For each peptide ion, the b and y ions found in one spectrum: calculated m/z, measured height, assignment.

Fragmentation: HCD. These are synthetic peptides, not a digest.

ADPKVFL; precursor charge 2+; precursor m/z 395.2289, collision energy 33
132.102 75 y(1)
187.071 100 b(2)
279.170 38 y(2)
284.124 1 b(3)
302.197 32 y(5)(2+)
378.239 6 y(3)
412.219 1 b(4)
506.334 35 y(4)
511.287 8 b(5)
603.386 26 y(5)
658.356 1 b(6)

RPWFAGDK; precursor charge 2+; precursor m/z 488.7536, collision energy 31
147.113 72 y(1)
254.161 18 b(2)
262.140 28 y(2)
294.158 1 b(4)(2+)
319.161 28 y(3)
329.677 3 b(5)(2+)
358.187 2 b(6)(2+)
390.198 20 y(4)
410.703 7 y(7)(2+)
415.701 1 b(7)(2+)
440.240 14 b(3)
537.267 12 y(5)
587.309 29 b(4)
658.346 28 b(5)
715.367 37 b(6)
723.346 8 y(6)
820.399 18 y(7)
830.394 100 b(7)

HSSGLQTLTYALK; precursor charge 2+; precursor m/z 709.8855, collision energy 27
147.113 43 y(1)
225.098 100 b(2)
260.197 26 y(2)
312.130 16 b(3)
331.234 19 y(3)
463.241 18 b(9)(2+)
482.236 21 b(5)
494.297 11 y(4)
580.291 24 b(11)(2+)
595.345 29 y(5)
610.294 16 b(6)
641.356 9 y(12)(2+)
809.477 15 y(7)
824.426 11 b(8)
925.474 17 b(9)
937.535 29 y(8)
1088.537 10 b(10)
1107.641 35 y(10)
1159.574 49 b(11)
1194.673 98 y(11)
1272.658 44 b(12)
1281.705 88 y(12)

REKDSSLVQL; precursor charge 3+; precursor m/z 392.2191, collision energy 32
132.102 100 y(1)
286.151 10 b(2)
308.656 6 b(5)(2+)
352.172 5 b(6)(2+)
408.714 19 b(7)(2+)
414.246 8 b(3)
458.248 6 b(8)(2+)
529.273 30 b(4)
616.305 22 b(5)
703.337 21 b(6)
816.421 39 b(7)
915.489 7 b(8)

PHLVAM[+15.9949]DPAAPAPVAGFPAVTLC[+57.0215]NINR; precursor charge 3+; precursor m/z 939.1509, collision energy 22
175.119 1 y(1)
235.119 1 b(2)
289.162 4 y(2)
402.246 1 y(3)
439.215 1 b(8)(2+)
447.271 1 b(4)
474.734 3 b(9)(2+)
510.253 5 b(10)(2+)
516.289 3 y(4)
558.779 6 b(11)(2+)
579.308 53 y(10)(2+)
594.298 14 b(12)(2+)
642.824 7 b(13)(2+)
652.843 11 y(11)(2+)
665.344 1 b(6)
676.320 8 y(5)
681.353 3 y(12)(2+)
692.358 17 b(14)(2+)
716.872 4 y(13)(2+)
727.877 24 b(15)(2+)
756.387 46 b(16)(2+)
780.371 7 b(7)
789.404 7 y(6)
814.932 30 y(15)(2+)
829.922 64 b(17)(2+)
878.448 3 b(18)(2+)
890.451 17 y(7)
898.977 21 y(17)(2+)
913.967 7 b(19)(2+)
934.496 3 y(18)(2+)
948.461 5 b(9)
963.501 10 b(20)(2+)
989.520 7 y(8)
1014.025 4 b(21)(2+)
1018.541 3 y(20)(2+)
1019.498 31 b(10)
1060.557 5 y(9)
1070.567 1 b(22)(2+)
1116.551 1 b(11)
1150.582 1 b(23)(2+)
1157.609 100 y(10)
1187.588 25 b(12)
1207.603 1 b(24)(2+)
1264.145 1 b(25)(2+)
1304.678 5 y(11)
1321.167 1 b(26)(2+)
1361.699 19 y(12)
1383.709 3 b(14)
1432.737 8 y(13)
1454.746 3 b(15)
1511.767 4 b(16)
1628.858 7 y(15)
1658.836 13 b(17)
1796.948 1 y(17)

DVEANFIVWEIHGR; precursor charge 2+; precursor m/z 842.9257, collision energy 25
175.119 4 y(1)
215.103 24 b(2)
232.140 24 y(2)
344.145 31 b(3)
369.199 35 y(3)
415.182 17 b(4)
482.283 25 y(4)
505.283 2 y(8)(2+)
529.225 15 b(5)
578.817 4 y(9)(2+)
611.326 32 y(5)
635.838 12 y(10)(2+)
671.357 29 y(11)(2+)
676.294 43 b(6)
727.359 5 b(12)(2+)
735.878 30 y(12)(2+)
785.412 10 y(13)(2+)
789.378 23 b(7)
797.405 85 y(6)
888.446 11 b(8)
896.474 100 y(7)
1009.558 72 y(8)
1074.526 5 b(9)
1156.626 37 y(9)
1203.568 7 b(10)
1270.669 34 y(10)
1316.652 3 b(11)
1341.706 20 y(11)
1453.711 11 b(12)
1470.749 8 y(12)
1510.733 1 b(13)

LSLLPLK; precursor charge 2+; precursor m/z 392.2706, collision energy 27
147.113 8 y(1)
201.123 25 b(2)
260.197 2 y(2)
292.213 1 y(5)(2+)
314.207 4 b(3)
335.729 2 y(6)(2+)
357.250 65 y(3)
427.292 2 b(4)
470.334 22 y(4)
583.418 51 y(5)
670.450 100 y(6)

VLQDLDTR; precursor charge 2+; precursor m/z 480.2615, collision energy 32
175.119 7 y(1)
213.160 24 b(2)
252.642 2 y(4)(2+)
276.167 100 y(2)
310.156 1 y(5)(2+)
341.218 2 b(3)
374.185 4 y(6)(2+)
391.194 16 y(3)
430.727 3 y(7)(2+)
456.245 1 b(4)
504.278 28 y(4)
619.305 59 y(5)
747.363 99 y(6)
860.447 19 y(7)

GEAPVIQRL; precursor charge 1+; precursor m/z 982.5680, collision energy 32
187.071 3 b(2)
258.108 7 b(3)
288.203 4 y(2)
355.161 11 b(4)
416.262 7 y(3)
454.230 19 b(5)
529.346 4 y(4)
567.314 15 b(6)
695.372 7 b(7)
725.467 12 y(6)
796.504 100 y(7)
851.473 16 b(8)

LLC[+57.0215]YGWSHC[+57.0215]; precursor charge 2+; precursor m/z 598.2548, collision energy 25
179.048 7 y(1)
227.175 35 b(2)
316.107 11 y(2)
387.206 29 b(3)
403.139 18 y(3)
485.171 52 y(7)(2+)
541.713 15 y(8)(2+)
589.219 9 y(4)
646.240 52 y(5)
809.304 55 y(6)
969.334 100 y(7)
1017.461 3 b(8)
1082.418 10 y(8)

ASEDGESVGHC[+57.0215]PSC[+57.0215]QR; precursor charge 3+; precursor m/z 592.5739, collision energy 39
159.076 17 b(2)
175.119 23 y(1)
303.178 4 y(2)
324.150 1 y(5)(2+)
404.165 1 y(6)(2+)
463.208 5 y(3)
472.695 11 y(7)(2+)
501.206 9 y(8)(2+)
550.240 9 y(4)
594.256 7 y(10)(2+)
647.293 100 y(5)
687.288 5 y(12)(2+)
744.801 5 y(13)(2+)
807.324 53 y(6)
809.323 6 y(14)(2+)
944.383 15 y(7)
1001.404 41 y(8)
1100.472 4 y(9)
1187.504 5 y(10)

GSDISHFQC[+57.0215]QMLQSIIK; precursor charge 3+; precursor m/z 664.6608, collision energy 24
145.061 16 b(2)
147.113 23 y(1)
260.088 18 b(3)
260.197 15 y(2)
351.231 6 y(6)(2+)
436.698 5 b(8)(2+)
460.313 16 y(4)
516.714 28 b(9)(2+)
560.796 25 y(9)(2+)
580.743 58 b(10)(2+)
588.372 50 y(5)
646.263 34 b(11)(2+)
701.456 100 y(6)
702.805 8 b(12)(2+)
810.405 67 y(13)(2+)
832.496 82 y(7)
872.390 21 b(8)
924.461 69 y(15)(2+)
1032.420 13 b(9)
1120.585 18 y(9)
1160.479 17 b(10)